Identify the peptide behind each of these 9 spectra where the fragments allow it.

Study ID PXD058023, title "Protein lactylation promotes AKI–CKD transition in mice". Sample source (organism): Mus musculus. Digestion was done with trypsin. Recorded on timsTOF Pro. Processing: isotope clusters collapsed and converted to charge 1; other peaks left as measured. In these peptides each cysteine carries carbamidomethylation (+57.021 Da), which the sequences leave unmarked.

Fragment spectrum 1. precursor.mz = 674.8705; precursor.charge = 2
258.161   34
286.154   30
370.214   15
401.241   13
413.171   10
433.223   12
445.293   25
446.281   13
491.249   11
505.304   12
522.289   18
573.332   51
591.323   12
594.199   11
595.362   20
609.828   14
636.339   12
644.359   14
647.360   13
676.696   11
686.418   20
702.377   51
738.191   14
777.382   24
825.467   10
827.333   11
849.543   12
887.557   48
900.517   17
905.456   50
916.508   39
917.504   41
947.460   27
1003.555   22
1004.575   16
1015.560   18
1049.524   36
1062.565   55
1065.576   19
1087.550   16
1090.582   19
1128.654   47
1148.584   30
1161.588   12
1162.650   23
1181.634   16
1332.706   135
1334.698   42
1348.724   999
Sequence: WVFK[hydroxyisobutyryl]EEGVLR
Confidence in the match: low
Close rivals: n/a
Marked peaks: {"258.161": "a2", "286.154": "b2", "433.223": "b3", "573.332": "y5", "647.360": "b4", "702.377": "y6", "916.508": "y7", "917.504": "y7 M+1", "1162.650": "y9", "1348.724": "precursor"}

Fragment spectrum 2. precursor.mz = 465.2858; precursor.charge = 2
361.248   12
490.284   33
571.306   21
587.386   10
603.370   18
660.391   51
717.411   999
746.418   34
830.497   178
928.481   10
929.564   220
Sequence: VIGGLEK[hydroxyisobutyryl]K
Confidence in the match: fairly high
Close rivals: VIGGLEKK[hydroxyisobutyryl] (very low)
Molecular formula: C42H76N10O13 | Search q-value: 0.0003
Marked peaks (top candidate): {"490.284": "y3", "603.370": "y4", "660.391": "y5", "717.411": "y6", "830.497": "y7", "929.564": "precursor"}

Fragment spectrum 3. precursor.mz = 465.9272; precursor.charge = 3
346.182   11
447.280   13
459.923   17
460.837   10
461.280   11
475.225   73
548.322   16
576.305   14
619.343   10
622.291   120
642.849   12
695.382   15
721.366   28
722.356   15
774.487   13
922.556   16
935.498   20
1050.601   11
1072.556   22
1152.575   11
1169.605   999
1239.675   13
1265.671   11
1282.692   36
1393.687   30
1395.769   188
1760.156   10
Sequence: LLPHK[hydroxyisobutyryl]VFEGNR
Confidence in the match: fairly high
Close rivals: n/a
Molecular formula: C64H102N18O17 | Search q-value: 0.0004
Marked peaks: {"346.182": "y3", "459.923": "precursor-H2O^3", "461.280": "b4", "475.225": "y4", "548.322": "int(PHK[hydroxyisobutyryl]V)", "576.305": "y9-H2O^2", "622.291": "y5", "721.366": "y6", "774.487": "b6", "935.498": "y7", "1050.601": "b8", "1072.556": "y8", "1152.575": "y9-NH3", "1169.605": "y9", "1265.671": "y10-NH3", "1282.692": "y10", "1395.769": "precursor"}

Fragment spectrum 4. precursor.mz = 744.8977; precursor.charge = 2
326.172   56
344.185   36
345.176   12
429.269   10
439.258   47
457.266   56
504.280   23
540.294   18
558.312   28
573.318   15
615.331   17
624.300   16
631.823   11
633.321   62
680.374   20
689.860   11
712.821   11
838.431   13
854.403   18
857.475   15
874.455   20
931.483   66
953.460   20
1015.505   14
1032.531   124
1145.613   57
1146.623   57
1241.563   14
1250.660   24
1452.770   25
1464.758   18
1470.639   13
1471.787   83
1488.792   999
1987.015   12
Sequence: EK[hydroxyisobutyryl]ITGQLESLER
Confidence in the match: fairly high
Close rivals: n/a
Molecular formula: C63H109N17O24 | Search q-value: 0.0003
Marked peaks: {"326.172": "b2-H2O", "344.185": "b2", "429.269": "a3", "439.258": "b3-H2O", "457.266": "b3", "504.280": "y4", "540.294": "b4-H2O", "558.312": "b4", "573.318": "y10^2", "615.331": "b5", "633.321": "y5", "680.374": "y11^2", "874.455": "y7", "931.483": "y8", "1015.505": "y9-NH3", "1032.531": "y9", "1145.613": "y10", "1146.623": "y10 M+1", "1488.792": "precursor"}

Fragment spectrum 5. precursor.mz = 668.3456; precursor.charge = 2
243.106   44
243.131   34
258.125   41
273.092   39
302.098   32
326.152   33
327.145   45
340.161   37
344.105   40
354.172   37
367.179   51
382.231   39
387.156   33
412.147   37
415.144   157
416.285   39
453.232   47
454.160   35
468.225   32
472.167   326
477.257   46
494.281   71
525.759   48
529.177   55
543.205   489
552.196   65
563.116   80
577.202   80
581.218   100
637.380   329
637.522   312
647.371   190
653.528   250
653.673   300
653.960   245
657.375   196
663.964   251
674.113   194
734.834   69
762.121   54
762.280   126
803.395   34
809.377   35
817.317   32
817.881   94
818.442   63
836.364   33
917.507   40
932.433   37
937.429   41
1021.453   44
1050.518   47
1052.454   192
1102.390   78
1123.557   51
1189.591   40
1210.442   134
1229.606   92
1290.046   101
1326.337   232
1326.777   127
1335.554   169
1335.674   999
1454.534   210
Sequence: AK[hydroxyisobutyryl]LQEM[Oxidation]ESAVK
Confidence in the match: very low
Close rivals: n/a
Marked peaks: {"382.231": "b3-NH3", "525.759": "y9^2", "803.395": "b6", "809.377": "y7", "932.433": "b7", "937.429": "y8", "1050.518": "y9", "1189.591": "b10", "1335.674": "precursor"}

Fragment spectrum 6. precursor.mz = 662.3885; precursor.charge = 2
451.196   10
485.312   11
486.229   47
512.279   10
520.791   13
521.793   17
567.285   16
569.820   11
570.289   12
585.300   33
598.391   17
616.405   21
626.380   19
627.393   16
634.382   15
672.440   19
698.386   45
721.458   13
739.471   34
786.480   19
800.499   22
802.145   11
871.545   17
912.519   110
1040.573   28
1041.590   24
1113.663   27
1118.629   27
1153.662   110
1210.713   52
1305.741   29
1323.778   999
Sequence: GIIQK[hydroxyisobutyryl]IVDSHK
Confidence in the match: fairly high
Close rivals: n/a
Molecular formula: C59H102N16O18 | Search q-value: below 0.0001
Marked peaks: {"486.229": "y4", "512.279": "y8-NH3^2", "520.791": "y8^2", "567.285": "y5-H2O", "585.300": "y5", "598.391": "a5", "626.380": "b5", "698.386": "y6", "721.458": "b6-H2O", "739.471": "b6", "912.519": "y7", "1040.573": "y8", "1153.662": "y9"}

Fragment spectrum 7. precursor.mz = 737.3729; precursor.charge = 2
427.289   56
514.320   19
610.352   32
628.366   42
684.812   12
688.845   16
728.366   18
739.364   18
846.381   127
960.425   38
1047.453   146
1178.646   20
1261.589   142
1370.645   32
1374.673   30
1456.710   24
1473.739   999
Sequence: VLK[hydroxyisobutyryl]SNPSEQEEK
Confidence in the match: low
Close rivals: n/a
Marked peaks: {"427.289": "b3", "514.320": "b4", "610.352": "b5-H2O", "628.366": "b5", "728.366": "precursor-H2O^2", "846.381": "y7", "960.425": "y8", "1047.453": "y9", "1261.589": "y10", "1374.673": "y11", "1473.739": "precursor"}

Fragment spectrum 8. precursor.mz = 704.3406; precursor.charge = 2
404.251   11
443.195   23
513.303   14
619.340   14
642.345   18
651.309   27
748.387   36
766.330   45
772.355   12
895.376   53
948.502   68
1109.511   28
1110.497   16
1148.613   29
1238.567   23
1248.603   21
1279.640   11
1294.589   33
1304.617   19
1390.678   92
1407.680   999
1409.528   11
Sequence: IGQK[hydroxyisobutyryl]EDFEEAR
Confidence in the match: low
Close rivals: n/a
Marked peaks: {"513.303": "b4", "642.345": "b5", "651.309": "y5", "766.330": "y6", "895.376": "y7", "1109.511": "y8", "1294.589": "y10", "1407.680": "precursor"}

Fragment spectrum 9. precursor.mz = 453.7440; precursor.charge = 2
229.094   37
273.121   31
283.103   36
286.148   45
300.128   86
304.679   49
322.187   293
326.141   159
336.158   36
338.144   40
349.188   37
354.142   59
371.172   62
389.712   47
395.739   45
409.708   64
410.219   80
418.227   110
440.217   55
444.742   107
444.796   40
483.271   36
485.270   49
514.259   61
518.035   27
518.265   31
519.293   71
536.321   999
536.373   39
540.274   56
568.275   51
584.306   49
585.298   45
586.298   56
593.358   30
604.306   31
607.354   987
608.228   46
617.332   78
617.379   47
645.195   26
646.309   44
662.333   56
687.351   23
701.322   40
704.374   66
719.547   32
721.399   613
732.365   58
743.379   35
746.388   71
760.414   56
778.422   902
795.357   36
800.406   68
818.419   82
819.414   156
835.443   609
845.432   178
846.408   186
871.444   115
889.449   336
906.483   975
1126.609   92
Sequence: AGGNAK[hydroxyisobutyryl]FR
Confidence in the match: fairly high
Close rivals: n/a
Molecular formula: C39H63N13O12 | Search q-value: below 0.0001
Marked peaks: {"229.094": "int(GGN)", "283.103": "b4-NH3", "300.128": "b4", "322.187": "y2", "354.142": "b5-NH3", "371.172": "b5", "389.712": "y6^2", "409.708": "y7-NH3^2", "418.227": "y7^2", "444.742": "precursor-H2O^2", "519.293": "y3-NH3", "536.321": "y3", "568.275": "b6-NH3", "585.298": "b6", "607.354": "y4", "704.374": "y5-NH3", "721.399": "y5", "732.365": "b7", "778.422": "y6", "818.419": "y7-NH3", "835.443": "y7", "906.483": "precursor"}